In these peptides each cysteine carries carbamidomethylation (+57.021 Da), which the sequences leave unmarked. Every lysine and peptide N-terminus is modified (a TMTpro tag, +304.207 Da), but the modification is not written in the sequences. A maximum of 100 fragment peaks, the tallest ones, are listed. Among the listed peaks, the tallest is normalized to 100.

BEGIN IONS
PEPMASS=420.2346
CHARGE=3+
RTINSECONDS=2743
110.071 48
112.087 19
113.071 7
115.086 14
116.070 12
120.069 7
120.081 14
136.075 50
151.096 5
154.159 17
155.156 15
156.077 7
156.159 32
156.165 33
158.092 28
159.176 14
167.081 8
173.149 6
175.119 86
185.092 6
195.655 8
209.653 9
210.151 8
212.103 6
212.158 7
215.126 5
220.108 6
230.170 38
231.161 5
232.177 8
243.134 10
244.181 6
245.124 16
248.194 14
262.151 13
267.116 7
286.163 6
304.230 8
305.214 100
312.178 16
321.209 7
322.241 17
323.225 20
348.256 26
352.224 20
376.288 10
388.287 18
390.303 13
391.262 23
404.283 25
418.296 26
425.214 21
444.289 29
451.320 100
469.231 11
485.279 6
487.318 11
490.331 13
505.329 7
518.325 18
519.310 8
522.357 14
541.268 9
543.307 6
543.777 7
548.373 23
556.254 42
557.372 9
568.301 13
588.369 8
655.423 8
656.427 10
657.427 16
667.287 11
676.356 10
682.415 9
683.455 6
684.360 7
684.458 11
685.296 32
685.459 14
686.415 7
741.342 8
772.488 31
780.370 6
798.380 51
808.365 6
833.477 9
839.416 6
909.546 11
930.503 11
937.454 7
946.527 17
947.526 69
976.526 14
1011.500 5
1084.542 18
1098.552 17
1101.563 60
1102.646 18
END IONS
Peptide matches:
1) RLEMYSR, secure, 99%
Modified residues: only the fixed ones | Molecular formula: C48[13C]7H92N14[15N]2O15S | Error: -0.4 ppm | Precursor neutral mass: 1257.682 Da | Residues the ladder does not order: none
Identified fragments: Imm-R-NH3 = 112.087 | Imm-Y = 136.075 | y1-NH3 = 158.092 | y1 = 175.119 | b1(2+) = 231.161 | y2-NH3 = 245.124 | y2 = 262.151 | cleaved tag = 305.214 | b3(2+) = 352.224 | y3 = 425.214 | y4 = 556.254 | b2-NH3 = 557.372 | y5-H2O = 667.287 | y5 = 685.296 | b3-NH3 = 686.415 | y6-H2O = 780.370 | y6 = 798.380

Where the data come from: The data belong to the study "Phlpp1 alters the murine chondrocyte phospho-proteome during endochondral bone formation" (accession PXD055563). Taxon: Mus musculus. Cell lysis in SDS/TEAB, S-trap trypsin digestion, TMTpro labelling, basic pH fractionation into 12 concatenated fractions; part analysed as total proteome, rest Fe-NTA phosphopeptide enriched; nanoLC C18 120 min gradient, Orbitrap Eclipse DDA. Sample conditions: material: chondrocytes; extract: total protein (unenriched); fraction: 05. The proteins had been digested by trypsin.